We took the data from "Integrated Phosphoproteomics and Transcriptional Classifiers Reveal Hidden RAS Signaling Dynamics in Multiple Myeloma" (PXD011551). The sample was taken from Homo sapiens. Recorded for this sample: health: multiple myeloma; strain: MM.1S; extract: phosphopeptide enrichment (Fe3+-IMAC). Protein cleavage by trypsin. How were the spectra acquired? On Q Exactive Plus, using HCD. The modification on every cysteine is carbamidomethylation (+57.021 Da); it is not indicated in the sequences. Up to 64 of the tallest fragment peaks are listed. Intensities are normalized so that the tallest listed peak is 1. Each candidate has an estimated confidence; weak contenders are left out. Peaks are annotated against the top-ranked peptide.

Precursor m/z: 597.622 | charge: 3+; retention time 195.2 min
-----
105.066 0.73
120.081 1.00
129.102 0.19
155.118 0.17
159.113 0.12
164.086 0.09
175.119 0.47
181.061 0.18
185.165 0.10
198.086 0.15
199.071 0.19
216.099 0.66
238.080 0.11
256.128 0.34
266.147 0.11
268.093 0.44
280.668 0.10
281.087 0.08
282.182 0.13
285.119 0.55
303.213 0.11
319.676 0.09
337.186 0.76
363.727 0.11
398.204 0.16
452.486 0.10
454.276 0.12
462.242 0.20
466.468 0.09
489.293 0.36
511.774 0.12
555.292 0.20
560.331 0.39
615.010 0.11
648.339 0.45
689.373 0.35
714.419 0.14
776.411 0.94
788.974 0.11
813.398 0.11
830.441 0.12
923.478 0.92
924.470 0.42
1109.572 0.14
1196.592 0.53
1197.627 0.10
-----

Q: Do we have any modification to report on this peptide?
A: Reportable modification: yes; phosphorylation on S3.

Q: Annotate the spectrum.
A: 120.081: Imm-F, 175.119: y1, 198.086: b2-H2O, 199.071: b2-NH3, 216.099: b2, 280.668: y4++, 285.119: b3-H3PO4, 303.213: y2, 398.204: b4-H3PO4, 462.242: y7++, 489.293: y3, 511.774: y8++, 555.292: y9++, 560.331: y4, 648.339: y11++, 689.373: y5, 776.411: y6, 923.478: y7, 1109.572: y9, 1196.592: y10

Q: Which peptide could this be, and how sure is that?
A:
* SQS(ph)IVSSVFSEAWKR, almost certain

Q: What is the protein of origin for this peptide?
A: Ras-associated and pleckstrin homology domains-containing protein 1 (RAPH1, Q70E73), residues 569 to 583.

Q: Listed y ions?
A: y1, y2, y3, y4, y5, y6, y7, y8, y9, y10 and y11.

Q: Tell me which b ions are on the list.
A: b2.